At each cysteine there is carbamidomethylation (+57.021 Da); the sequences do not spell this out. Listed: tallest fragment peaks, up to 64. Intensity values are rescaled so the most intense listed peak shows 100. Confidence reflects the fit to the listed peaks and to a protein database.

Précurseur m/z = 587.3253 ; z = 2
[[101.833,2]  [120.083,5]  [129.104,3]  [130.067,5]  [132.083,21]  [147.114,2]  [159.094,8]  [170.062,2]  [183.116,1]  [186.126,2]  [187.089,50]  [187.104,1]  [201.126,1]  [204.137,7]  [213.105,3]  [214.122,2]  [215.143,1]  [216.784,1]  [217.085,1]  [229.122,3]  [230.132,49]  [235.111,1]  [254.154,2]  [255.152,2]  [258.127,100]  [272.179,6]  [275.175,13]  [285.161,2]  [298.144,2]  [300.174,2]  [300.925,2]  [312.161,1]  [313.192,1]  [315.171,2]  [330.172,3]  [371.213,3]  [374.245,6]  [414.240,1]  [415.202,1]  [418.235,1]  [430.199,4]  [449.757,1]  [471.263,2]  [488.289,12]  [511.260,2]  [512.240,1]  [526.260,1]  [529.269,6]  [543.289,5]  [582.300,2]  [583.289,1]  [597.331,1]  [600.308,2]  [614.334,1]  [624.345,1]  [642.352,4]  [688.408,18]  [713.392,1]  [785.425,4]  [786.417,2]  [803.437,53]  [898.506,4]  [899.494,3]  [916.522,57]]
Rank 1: AWIDTVNVAGK (99%)
Theoretical neutral mass: 1172.6190 Da; Matched intensity: 76%
Fragment ions:
mz,ion
129.104,y(1)-H2O
147.114,y(1)
159.094,immonium W
183.116,internal TV-H2O
186.126,y(2)-H2O
201.126,internal TV
204.137,y(2)
214.122,internal VN
217.085,internal DT
229.122,internal ID
230.132,a(2)
258.127,b(2)
272.179,internal WI-CO
275.175,y(3)
285.161,internal NVA
300.174,internal WI
312.161,internal IDT-H2O
313.192,internal VNV
315.171,internal TVN
330.172,internal IDT
371.213,b(3)
374.245,y(4)
414.240,internal TVNV
415.202,internal WID
430.199,internal DTVN
449.757,y(9)-H2O(2+)
471.263,y(5)-NH3
488.289,y(5)
543.289,y(10)-NH3(2+)
688.408,y(7)
785.425,y(8)-H2O
786.417,y(8)-NH3
803.437,y(8)
898.506,y(9)-H2O
899.494,y(9)-NH3
916.522,y(9)

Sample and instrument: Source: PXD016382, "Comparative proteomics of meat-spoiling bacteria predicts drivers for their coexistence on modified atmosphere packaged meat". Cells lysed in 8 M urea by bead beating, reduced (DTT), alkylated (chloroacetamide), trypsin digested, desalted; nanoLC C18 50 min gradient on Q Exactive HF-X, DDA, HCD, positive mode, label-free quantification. The protein sample was treated with trypsin for digestion. Spectra were acquired by HCD fragmentation; the instrument was Q Exactive HF-X.